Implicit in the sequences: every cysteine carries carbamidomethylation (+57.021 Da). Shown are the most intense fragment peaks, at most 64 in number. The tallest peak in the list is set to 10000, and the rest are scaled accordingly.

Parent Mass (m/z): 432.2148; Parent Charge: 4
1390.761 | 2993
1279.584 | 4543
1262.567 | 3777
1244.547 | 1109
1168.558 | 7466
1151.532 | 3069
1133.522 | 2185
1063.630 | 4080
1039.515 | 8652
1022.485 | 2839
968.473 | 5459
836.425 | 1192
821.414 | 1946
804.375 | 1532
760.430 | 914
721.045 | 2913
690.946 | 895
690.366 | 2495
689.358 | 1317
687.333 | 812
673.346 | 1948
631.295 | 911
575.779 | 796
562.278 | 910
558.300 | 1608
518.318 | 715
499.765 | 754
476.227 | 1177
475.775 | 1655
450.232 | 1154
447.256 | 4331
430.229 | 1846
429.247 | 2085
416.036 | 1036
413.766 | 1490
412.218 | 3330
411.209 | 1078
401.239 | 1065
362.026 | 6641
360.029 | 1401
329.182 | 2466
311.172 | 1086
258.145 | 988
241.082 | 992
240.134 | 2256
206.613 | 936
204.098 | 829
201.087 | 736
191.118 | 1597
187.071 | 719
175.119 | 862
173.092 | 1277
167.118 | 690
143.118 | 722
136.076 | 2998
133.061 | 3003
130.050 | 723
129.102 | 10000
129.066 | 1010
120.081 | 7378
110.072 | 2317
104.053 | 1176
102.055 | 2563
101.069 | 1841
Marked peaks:
133.061,y1
204.098,y2
562.278,y5
690.366,y6
821.414,y7
411.209,y7(2+)
968.473,y8
1039.515,y9
1168.558,y10
258.145,b2
329.182,b3
430.229,b4
687.333,b6
187.071,y2-NH3
673.346,y6-NH3
804.375,y7-NH3
476.227,y8-NH3(2+)
1022.485,y9-NH3
1151.532,y10-NH3
575.779,y10-H2O(2+)
1279.584,y11-NH3
240.134,b2-H2O
311.172,b3-H2O
412.218,b4-H2O
206.613,b4-H2O(2+)
173.092,AT internal
201.087,EA internal
102.055,E immonium
104.053,M immonium
120.081,F immonium
First choice: KEATQEAFMKRAMAN, 99%
Chemical formula: C72H120N22O23S2 | Mass error: -2.1 ppm | Explained intensity: 52% | Bond coverage: 11 of 14 | Protein: Fructose-bisphosphate aldolase B (ALDOB, P05062) | Protein positions: 321-335 | Species: Homo sapiens | Order not shown by the fragments: K1-E2, R11-M13

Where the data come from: The sample analysed here came from Homo sapiens. Experimental condition: material: jejunum biopsy tissue; extract: peptides, guanidine HCl homogenate, acetonitrile precipitation, HLB solid phase extraction, reduced and alkylated. A protease was not used on the sample before the peptides were measured. The data come from Q Exactive.